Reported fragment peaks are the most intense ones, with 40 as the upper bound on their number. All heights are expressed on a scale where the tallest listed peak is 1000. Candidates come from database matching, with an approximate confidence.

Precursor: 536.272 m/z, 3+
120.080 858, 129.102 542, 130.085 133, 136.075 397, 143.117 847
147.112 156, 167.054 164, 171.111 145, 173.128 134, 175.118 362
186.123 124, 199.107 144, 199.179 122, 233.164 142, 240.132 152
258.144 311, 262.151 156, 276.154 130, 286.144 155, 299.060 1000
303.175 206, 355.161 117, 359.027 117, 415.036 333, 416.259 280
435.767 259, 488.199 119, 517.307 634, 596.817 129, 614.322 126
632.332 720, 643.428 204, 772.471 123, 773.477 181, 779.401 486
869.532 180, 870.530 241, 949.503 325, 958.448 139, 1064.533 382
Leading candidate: GIDEKDGLFDTIQR 99%
Monoisotopic mass: 1605.7999 Da; Cleavages seen: 10 of 13; Measured neutral mass: 1605.794 Da
Matched peaks:
| m/z | ion |
|---|---|
| 120.08 | imm. F |
| 143.12 | a2 |
| 171.11 | b2 |
| 175.12 | y1 |
| 258.14 | a3 |
| 303.18 | y2 |
| 416.26 | y3 |
| 488.20 | int(DEKD) |
| 517.31 | y4 |
| 596.82 | y10^2 |
| 614.32 | y5-18 |
| 632.33 | y5 |
| 779.40 | y6 |
| 949.50 | y8 |
| 958.45 | b9-17 |
| 1064.53 | y9 |

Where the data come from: The sample is from Mytilus edulis. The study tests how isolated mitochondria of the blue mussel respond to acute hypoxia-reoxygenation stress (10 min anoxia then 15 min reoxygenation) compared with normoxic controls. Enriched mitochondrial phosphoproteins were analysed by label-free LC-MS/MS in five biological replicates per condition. Experimental condition: material: digestive gland mitochondria; extract: phosphoprotein enrichment; treatment: normoxic control. The proteins were cleaved with trypsin. Spectrometer: Q Exactive.